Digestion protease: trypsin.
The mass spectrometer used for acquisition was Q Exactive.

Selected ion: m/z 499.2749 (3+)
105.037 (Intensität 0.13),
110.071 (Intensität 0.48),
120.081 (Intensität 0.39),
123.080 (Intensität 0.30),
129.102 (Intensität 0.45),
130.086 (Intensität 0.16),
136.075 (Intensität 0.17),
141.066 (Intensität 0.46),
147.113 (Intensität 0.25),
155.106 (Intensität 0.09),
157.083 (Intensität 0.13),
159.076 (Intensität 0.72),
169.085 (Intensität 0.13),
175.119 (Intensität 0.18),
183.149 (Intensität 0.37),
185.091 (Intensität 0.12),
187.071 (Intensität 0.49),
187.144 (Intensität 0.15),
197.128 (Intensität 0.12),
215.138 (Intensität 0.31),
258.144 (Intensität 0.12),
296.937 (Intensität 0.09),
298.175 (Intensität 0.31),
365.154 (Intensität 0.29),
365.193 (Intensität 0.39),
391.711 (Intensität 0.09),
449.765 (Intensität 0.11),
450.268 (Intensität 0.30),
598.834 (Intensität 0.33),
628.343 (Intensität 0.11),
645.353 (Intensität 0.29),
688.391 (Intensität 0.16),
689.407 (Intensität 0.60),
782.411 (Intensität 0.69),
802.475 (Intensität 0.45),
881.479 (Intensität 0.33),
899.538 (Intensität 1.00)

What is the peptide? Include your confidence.
GELTTLVHQLQEK 99%

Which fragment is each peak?
110.071	immonium H
129.102	y(1)-H2O
130.086	y(1)-NH3
147.113	y(1)
159.076	a(2)
187.071	b(2)
258.144	y(2)-H2O
365.193	int. VHQ
391.711	y(6) 2+
598.834	y(10) 2+
645.353	y(5)
782.411	y(6)
881.479	y(7)

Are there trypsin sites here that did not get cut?
None.